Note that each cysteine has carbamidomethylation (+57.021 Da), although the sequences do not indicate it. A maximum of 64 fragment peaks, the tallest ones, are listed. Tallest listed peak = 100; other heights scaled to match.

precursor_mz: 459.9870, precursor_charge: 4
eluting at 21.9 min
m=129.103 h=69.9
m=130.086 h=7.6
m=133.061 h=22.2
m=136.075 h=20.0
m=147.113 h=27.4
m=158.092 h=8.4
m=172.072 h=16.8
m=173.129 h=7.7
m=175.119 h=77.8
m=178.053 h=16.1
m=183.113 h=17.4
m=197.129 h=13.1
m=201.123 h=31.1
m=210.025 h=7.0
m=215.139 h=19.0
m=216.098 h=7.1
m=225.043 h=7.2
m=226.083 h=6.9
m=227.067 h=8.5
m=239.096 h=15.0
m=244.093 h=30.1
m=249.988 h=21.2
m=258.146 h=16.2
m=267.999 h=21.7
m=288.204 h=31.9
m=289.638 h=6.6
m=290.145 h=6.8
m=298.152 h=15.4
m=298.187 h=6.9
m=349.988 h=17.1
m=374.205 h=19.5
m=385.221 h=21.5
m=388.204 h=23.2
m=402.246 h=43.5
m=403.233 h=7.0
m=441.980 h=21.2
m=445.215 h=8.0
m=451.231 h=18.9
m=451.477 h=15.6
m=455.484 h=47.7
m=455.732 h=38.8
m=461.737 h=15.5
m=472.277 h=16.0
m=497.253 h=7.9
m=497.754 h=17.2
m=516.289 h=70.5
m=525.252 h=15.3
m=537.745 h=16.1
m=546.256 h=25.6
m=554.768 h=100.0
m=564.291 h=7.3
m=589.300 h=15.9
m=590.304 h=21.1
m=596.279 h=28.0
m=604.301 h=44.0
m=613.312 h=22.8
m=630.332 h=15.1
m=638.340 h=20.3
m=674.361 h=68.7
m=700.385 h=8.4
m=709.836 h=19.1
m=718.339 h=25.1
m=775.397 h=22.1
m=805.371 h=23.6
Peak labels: 175.119 [y1], 288.204 [y2], 402.246 [y3], 516.289 [y5], 630.332 [y6], 172.072 [b2], 638.340 [b6], 775.397 [b7], 388.204 [b7++], 461.737 [b8++], 497.253 [b9++], 554.768 [b10++], 604.301 [b11++], 718.339 [b14++], 158.092 [y1-NH3], 385.221 [y3-NH3], 613.312 [y6-NH3], 546.256 [b10-NH3++], 709.836 [b14-NH3++], 455.484 [prec-H2O++++], 455.732 [prec-NH3++++]
Plausible peptides: {"NGVRPNHFADVNGGNIR": "99%"}
Calculated mass: 1835.9139 Da
Precursor error: +2.7 ppm
Intensity explained: 47%
Bond coverage: 11 of 16
Protein: Small ribosomal subunit protein eS19 (rps19, Q54X51)
Location: 87-103
Taxon: Dictyostelium discoideum

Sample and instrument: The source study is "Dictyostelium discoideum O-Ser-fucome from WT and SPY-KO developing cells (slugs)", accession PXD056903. The biological source of the sample is Dictyostelium discoideum. Sample details: strain: AX3; genotype: wild type; treatment: immunoprecipitation with anti-O-Ser-fucose antibody; extract: anti-FOS immunoprecipitate. Proteins were proteolysed with trypsin. The fragmentation method was HCD, and the measurements were made on Q Exactive Plus.